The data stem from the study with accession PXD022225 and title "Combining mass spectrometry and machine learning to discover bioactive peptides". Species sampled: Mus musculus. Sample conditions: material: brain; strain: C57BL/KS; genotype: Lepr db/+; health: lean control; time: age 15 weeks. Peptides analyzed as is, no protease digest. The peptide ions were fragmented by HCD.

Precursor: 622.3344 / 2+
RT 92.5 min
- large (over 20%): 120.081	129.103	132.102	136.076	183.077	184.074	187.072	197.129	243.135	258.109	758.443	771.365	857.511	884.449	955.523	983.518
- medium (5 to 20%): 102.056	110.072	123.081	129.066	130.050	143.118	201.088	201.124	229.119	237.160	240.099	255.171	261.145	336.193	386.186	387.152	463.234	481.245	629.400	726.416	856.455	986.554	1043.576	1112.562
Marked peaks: a1 = 102.06, internal AG = 129.07, b1 = 130.05, y1 = 132.10, b2-H2O = 183.08, internal GE = 187.07, b2 = 201.09, internal EV-CO = 201.12, internal EV = 229.12, b3-H2O = 240.10, y2-H2O = 243.14, b3 = 258.11, y2 = 261.15, b7++ = 386.19, b4 = 387.15, y5 = 629.40, y6 = 758.44, b7 = 771.37, a8 = 856.46, y7 = 857.51, b8 = 884.45, a9 = 955.52, b9 = 983.52, y8 = 986.55, y9 = 1043.58, b10 = 1112.56
Top hit: (+42.01)-SAGEVERLVEL (confident)
Modified residues: acetylation on the N-terminus
Formula: C53H90N14O20
Precursor mass error: +7.0 ppm
Bonds covered: 10 of 10
Protein: Pre-mRNA 3'-end-processing factor FIP1 (Fip1l1, Q9D824)
Taxon: Mus musculus